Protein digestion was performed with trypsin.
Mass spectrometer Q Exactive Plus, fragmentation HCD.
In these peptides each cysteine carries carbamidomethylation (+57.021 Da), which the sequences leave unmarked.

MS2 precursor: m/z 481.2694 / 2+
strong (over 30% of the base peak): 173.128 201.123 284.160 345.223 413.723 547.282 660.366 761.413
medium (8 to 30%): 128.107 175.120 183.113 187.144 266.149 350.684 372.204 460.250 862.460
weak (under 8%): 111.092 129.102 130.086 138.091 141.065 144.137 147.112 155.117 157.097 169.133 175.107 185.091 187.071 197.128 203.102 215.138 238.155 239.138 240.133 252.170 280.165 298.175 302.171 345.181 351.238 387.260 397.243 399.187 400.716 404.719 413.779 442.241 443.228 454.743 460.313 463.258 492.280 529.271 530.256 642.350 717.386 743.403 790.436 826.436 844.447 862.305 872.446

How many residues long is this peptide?
Number of residues: 9.

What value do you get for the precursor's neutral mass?
960.524 Da, obtained as 2 × (m/z − 1.00728).

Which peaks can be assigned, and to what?
173.128: a(2)
175.107: int TT-CO
175.120: y(1)
183.113: b(2)-H2O
185.091: int TT-H2O
187.144: int TL-CO
197.128: int TL-H2O
201.123: b(2)
203.102: int TT
215.138: int TL
284.160: b(3)-H2O
302.171: b(3)
345.223: y(3)
372.204: y(7)-H2O 2+
397.243: b(4)-H2O
442.241: y(4)-H2O
443.228: y(4)-NH3
460.250: y(4)
529.271: y(5)-H2O
530.256: y(5)-NH3
547.282: y(5)
642.350: y(6)-H2O
660.366: y(6)
743.403: y(7)-H2O
761.413: y(7)
844.447: y(8)-H2O
862.460: y(8)

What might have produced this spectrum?
VTTLSN(deam)GLR
Est. probability: 99%

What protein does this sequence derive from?
mitochondrial processing peptidase (AXG93_3873s1270, A0A176VI01), residues 60 to 68.

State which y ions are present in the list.
y1, y3, y4, y5, y6, y7 and y8.